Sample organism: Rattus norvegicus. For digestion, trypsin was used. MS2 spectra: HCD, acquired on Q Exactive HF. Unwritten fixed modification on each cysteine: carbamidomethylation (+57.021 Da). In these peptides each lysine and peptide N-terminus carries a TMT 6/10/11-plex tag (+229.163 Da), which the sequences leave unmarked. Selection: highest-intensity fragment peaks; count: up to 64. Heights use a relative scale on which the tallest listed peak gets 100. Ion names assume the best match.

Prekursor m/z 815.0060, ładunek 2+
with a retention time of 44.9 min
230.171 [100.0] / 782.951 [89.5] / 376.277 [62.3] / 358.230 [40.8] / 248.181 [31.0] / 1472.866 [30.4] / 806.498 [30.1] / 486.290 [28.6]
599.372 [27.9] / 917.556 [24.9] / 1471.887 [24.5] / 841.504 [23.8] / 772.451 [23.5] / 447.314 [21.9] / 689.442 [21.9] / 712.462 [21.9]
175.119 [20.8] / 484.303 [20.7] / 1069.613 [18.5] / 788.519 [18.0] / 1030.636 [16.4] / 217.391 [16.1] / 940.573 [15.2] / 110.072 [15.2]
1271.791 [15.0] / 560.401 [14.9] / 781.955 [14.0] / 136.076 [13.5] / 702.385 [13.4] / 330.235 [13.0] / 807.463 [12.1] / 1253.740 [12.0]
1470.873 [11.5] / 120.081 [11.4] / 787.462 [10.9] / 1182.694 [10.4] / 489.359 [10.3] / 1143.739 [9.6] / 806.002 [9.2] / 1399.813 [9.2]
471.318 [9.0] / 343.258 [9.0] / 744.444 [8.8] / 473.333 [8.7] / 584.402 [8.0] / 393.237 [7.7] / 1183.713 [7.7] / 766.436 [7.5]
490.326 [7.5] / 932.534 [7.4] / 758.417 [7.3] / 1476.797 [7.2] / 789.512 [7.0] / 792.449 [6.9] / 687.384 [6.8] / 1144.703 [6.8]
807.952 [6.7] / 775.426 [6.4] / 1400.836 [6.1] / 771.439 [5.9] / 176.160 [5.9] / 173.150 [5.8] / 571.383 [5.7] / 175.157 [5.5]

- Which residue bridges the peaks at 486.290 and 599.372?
  Taking the difference yields 113.082, in agreement with leucine or isoleucine (L/I), residue mass 113.084.

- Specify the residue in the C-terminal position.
  The residue is lysine (K).

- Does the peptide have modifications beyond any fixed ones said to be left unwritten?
  No, nothing to report.

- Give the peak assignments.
  230.171  whole tag
330.235  a1+
358.230  b1+
376.277  y1+
447.314  y2+
486.290  b2+
560.401  y3+
571.383  a3+
599.372  b3+
689.442  y4+
712.462  b4+
788.519  y5+
806.002  precursor-H2O++
806.498  precursor-NH3++
841.504  b5+
917.556  y6+
940.573  b6+
1030.636  y7+
1069.613  b7+
1143.739  y8+
1182.694  b8+
1253.740  b9+
1271.791  y9+

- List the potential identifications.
  * QQLIEVEIAK, almost certain, 99%

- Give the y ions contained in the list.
  y1, y2, y3, y4, y5, y6, y7, y8 and y9.

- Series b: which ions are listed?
  b1, b2, b3, b4, b5, b6, b7, b8 and b9.

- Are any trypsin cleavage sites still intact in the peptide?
  The peptide contains none.

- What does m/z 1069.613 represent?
  m/z 1069.613 is labelled b7+, which refers to the first 7 residues (QQLIEVE), charge 1+.